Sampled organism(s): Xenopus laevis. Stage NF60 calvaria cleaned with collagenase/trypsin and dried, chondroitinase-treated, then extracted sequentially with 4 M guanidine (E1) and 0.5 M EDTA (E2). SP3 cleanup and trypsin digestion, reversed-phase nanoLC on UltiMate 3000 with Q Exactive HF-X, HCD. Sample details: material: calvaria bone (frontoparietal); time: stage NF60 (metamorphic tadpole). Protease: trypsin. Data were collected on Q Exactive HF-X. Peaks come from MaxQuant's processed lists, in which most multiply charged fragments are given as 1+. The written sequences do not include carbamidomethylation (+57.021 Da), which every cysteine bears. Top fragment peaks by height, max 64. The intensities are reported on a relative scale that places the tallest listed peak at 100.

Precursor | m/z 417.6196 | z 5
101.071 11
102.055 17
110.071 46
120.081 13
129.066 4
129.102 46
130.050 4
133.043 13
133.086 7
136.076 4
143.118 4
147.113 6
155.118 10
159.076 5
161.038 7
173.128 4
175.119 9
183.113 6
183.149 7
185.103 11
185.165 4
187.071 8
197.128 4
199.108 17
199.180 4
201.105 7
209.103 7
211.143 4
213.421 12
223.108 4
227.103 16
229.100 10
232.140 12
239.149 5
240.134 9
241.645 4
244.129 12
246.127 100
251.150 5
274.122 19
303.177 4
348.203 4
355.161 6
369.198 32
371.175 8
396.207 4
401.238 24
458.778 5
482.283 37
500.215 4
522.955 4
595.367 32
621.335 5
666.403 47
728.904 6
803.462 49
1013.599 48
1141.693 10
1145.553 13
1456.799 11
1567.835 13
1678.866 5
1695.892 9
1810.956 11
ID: CLPEQGEEKPLHALLHGR
Estimated probability: 99%
Calculated monoisotopic mass: 2083.0633 Da
Precursor error: -0.8 ppm
Bonds covered: 14 of 17
Neutral mass: 2083.062 Da
Order not shown by the fragments: C1-L2, G6-E8
Ions assigned:
101.071 11 immonium Q
102.055 17 immonium E
110.071 46 immonium H
120.081 13 unknown
129.066 4 unknown
129.102 46 unknown
130.050 4 unknown
133.043 13 a1
133.086 7 unknown
136.076 4 unknown
143.118 4 unknown
147.113 6 unknown
155.118 10 unknown
159.076 5 internal GE-CO
161.038 7 unknown
173.128 4 unknown
175.119 9 y1
183.113 6 unknown
183.149 7 internal LP-CO
185.103 11 y3 2+
185.165 4 unknown
187.071 8 internal GE
197.128 4 unknown
199.108 17 internal PE-CO
199.180 4 unknown
201.105 7 unknown
209.103 7 internal HA
211.143 4 internal LP
213.421 12 unknown
223.108 4 unknown
227.103 16 internal PE
229.100 10 unknown
232.140 12 y2
239.149 5 unknown
240.134 9 unknown
241.645 4 y4 2+
244.129 12 unknown
246.127 100 a2
251.150 5 internal LH
274.122 19 b2
303.177 4 unknown
348.203 4 internal PLH
355.161 6 internal PEQ
369.198 32 y3
371.175 8 b3
396.207 4 unknown
401.238 24 unknown
458.778 5 y8 2+
482.283 37 y4
500.215 4 b4
522.955 4 unknown
595.367 32 y5
621.335 5 unknown
666.403 47 y6
728.904 6 y13 2+
803.462 49 y7
1013.599 48 y9
1141.693 10 y10
1145.553 13 unknown
1456.799 11 y13
1567.835 13 y14-NH3
1678.866 5 unknown
1695.892 9 y15-H2O
1810.956 11 y16